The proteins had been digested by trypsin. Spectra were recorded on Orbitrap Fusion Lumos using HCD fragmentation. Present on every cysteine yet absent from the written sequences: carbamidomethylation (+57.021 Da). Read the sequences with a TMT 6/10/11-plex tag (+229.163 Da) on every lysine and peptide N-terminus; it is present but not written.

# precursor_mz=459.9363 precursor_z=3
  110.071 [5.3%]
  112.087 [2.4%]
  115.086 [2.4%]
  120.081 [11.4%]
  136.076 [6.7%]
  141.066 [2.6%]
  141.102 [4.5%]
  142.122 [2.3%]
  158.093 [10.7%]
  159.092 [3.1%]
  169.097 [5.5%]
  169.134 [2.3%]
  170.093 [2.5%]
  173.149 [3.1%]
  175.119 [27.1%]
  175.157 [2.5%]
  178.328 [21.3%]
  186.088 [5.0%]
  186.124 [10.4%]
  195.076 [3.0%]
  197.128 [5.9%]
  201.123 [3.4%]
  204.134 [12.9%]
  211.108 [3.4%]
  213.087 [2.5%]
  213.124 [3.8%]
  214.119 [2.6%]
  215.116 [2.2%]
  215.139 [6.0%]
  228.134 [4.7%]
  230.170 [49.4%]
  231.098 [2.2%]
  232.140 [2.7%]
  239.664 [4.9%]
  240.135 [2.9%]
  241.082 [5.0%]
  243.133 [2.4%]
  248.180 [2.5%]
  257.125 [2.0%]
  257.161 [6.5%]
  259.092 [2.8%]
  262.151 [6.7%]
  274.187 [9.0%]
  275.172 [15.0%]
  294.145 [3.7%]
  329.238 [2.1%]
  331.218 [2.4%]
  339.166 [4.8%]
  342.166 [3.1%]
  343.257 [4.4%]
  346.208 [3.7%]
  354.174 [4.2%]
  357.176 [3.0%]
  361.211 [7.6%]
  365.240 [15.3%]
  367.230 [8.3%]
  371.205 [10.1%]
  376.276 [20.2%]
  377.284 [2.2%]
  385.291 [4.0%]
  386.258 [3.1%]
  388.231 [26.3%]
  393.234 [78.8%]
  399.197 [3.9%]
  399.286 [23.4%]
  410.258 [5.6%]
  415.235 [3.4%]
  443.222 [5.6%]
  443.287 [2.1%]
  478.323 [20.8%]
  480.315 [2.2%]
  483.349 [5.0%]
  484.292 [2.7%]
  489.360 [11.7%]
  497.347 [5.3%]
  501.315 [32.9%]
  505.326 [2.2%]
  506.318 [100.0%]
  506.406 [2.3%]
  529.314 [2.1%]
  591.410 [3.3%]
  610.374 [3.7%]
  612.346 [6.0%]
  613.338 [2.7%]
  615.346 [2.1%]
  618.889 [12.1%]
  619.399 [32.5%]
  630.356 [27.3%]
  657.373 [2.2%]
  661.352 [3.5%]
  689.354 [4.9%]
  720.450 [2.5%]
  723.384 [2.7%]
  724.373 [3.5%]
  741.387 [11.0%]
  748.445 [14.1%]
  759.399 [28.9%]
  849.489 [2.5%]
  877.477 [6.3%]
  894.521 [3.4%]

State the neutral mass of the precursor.
Subtract 1.00728 from the m/z and multiply the result by 3: 1376.787 Da.

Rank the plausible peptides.
YIIEELNVR
Confidence: 99%
Alternative assignments: nothing close

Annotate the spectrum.
imm. R-NH3 (112.087), imm. Y (136.076), y1-NH3+ (158.093), y1+ (175.119), internal NV-CO (186.124), internal NV (214.119), internal IE-CO (215.139), internal LN (228.134), cleaved tag (230.170), internal EE-CO (231.098), internal EE-H2O (241.082), internal IE (243.133), y2-NH3+ (257.161), internal EE (259.092), y2+ (274.187), internal ELN-H2O (339.166), internal ELN (357.176), a1+ (365.240), y3-NH3+ (371.205), y3+ (388.231), b1+ (393.234), a2+ (478.323), y4-NH3+ (484.292), y4+ (501.315), b2+ (506.318), a3+ (591.410), y5-H2O+ (612.346), b3+ (619.399), y5+ (630.356), a4+ (720.450), y6-H2O+ (741.387), b4+ (748.445), y6+ (759.399)

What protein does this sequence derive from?
Isoleucine--tRNA ligase, cytoplasmic (IARS1, P41252), residues 869 to 877.

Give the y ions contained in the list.
y1, y2, y3, y4, y5 and y6.

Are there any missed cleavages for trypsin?
No site was missed.